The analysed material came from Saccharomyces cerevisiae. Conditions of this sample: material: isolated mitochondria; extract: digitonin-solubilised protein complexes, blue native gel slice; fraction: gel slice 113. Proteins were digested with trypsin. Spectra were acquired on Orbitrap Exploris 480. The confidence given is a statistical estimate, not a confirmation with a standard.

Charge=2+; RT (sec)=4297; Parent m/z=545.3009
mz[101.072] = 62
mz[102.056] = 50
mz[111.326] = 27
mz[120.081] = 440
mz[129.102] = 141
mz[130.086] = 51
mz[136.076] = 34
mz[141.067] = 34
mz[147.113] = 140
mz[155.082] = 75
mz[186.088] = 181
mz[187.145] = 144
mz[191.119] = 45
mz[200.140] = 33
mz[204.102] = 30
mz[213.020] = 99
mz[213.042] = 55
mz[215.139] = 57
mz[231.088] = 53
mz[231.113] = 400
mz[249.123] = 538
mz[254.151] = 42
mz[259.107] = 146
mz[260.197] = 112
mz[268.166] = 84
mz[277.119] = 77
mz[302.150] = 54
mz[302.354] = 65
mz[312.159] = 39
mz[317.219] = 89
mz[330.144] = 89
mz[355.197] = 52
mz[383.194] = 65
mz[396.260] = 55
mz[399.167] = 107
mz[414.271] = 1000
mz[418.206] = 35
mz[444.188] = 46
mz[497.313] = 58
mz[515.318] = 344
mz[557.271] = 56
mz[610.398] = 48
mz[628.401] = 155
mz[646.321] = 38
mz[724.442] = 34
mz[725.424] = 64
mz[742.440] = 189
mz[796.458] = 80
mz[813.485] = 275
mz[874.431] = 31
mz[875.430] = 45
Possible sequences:
  EFANLTPGLK (99%)
Modifications: none | Elemental formula: C50H80N12O15 | Theoretical neutral mass: 1088.5866 Da | Share of listed intensity explained: 77% | Cleavages seen: 8 of 9 | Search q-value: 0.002 | Precursor neutral mass: 1088.587 Da | Termini: one end was not made by the enzyme
Marked peaks: a1 at 102.06, F immonium at 120.08, y1-H2O at 129.10, y1-NH3 at 130.09, y1 at 147.11, int. PG at 155.08, int. AN at 186.09, int. LT-CO at 187.15, int. LT at 215.14, a2 at 249.12, b2-H2O at 259.11, y2 at 260.20, int. PGL at 268.17, b2 at 277.12, y3 at 317.22, b3-H2O at 330.14, y4-H2O at 396.26, y4 at 414.27, b4-H2O at 444.19, y5-H2O at 497.31, y5 at 515.32, b5-H2O at 557.27, y6-H2O at 610.40, y6 at 628.40, y7-H2O at 724.44, y7-NH3 at 725.42, y7 at 742.44, y8-NH3 at 796.46, y8 at 813.49